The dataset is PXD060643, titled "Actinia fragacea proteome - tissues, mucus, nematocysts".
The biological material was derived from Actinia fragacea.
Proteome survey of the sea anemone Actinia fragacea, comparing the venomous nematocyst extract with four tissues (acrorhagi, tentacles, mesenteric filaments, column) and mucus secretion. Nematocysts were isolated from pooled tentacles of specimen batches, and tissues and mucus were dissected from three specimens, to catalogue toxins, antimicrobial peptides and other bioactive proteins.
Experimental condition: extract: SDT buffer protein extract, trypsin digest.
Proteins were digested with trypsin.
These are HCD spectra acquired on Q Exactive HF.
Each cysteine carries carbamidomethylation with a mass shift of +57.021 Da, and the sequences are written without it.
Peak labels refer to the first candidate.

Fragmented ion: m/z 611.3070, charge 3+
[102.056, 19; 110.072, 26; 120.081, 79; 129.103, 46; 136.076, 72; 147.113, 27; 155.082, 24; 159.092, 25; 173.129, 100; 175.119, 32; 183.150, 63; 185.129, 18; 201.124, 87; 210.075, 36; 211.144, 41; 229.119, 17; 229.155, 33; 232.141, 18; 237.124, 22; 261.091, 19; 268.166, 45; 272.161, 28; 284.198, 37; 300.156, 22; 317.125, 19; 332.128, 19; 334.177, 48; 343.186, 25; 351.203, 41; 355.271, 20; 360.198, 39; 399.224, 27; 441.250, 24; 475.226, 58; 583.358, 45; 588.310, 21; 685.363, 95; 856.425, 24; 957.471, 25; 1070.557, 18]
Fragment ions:
  175.119 y1+
  360.198 y3+
  475.226 y4+
  588.310 y5+
  685.363 y6+
  343.186 y6++
  856.425 y8+
  957.471 y9+
  1070.557 y10+
  201.124 b2+
  272.161 b3+
  334.177 y6-H2O++
  173.129 a2+
  183.150 internal PI-CO
  185.129 internal LA
  211.144 internal PI
  229.119 internal ID
  261.091 internal ME
  300.156 internal IDA
  332.128 internal AME
  102.056 immonium E
Shortlist:
- SLAMEMVLTGNPIDANR, probability 99%
Modified residues: none
Chemical formula: C76H130N22O26S2
Calculated mass: 1830.8968 Da
Backbone bonds with an ion: 10 of 16
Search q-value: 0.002
Precursor neutral mass: 1830.899 Da
Stretches of unproven order: S1-L2, M4-V7, G10-N11, A15-N16